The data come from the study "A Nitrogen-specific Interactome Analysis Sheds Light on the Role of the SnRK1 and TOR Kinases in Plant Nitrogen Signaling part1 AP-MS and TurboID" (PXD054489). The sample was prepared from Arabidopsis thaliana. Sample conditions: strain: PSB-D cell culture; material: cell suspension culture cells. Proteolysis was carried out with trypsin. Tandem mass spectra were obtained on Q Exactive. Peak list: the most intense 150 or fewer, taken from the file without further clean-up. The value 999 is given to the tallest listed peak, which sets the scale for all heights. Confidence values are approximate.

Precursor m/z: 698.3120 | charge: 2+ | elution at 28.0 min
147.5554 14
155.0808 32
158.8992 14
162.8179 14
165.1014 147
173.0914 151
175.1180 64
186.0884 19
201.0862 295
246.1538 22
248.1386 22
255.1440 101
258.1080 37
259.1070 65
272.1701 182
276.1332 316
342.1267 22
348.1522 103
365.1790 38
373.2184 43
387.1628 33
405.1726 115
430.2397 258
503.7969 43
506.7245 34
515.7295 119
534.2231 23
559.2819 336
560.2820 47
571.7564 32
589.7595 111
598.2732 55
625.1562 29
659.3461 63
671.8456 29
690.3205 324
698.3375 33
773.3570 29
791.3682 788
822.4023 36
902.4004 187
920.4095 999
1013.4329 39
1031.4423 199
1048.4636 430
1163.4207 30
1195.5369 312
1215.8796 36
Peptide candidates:
* AEFQETMEGTPR (99%)
Chemical formula: C58H90N16O22S
Calculated mass: 1394.6136 Da
Bonds covered: 10 of 11
Peptide ends: one end was not made by the enzyme
Residues whose order the peaks leave open: A1-E2
Labelled peaks:
- 173.0914: a2
- 175.1180: y1
- 201.0862: b2
- 248.1386: internal-FQ-CO
- 255.1440: y2-NH3
- 258.1080: internal-QE
- 272.1701: y2
- 276.1332: internal-FQ
- 348.1522: b3
- 373.2184: y3
- 387.1628: internal-EFQ-H2O
- 405.1726: internal-EFQ
- 430.2397: y4
- 515.7295: y9-H2O^2+
- 559.2819: y5
- 560.2820: y5 13C
- 589.7595: y10-NH3^2+
- 598.2732: y10^2+
- 690.3205: y6
- 773.3570: y7-H2O
- 791.3682: y7
- 902.4004: y8-H2O
- 920.4095: y8
- 1031.4423: y9-NH3
- 1048.4636: y9
- 1195.5369: y10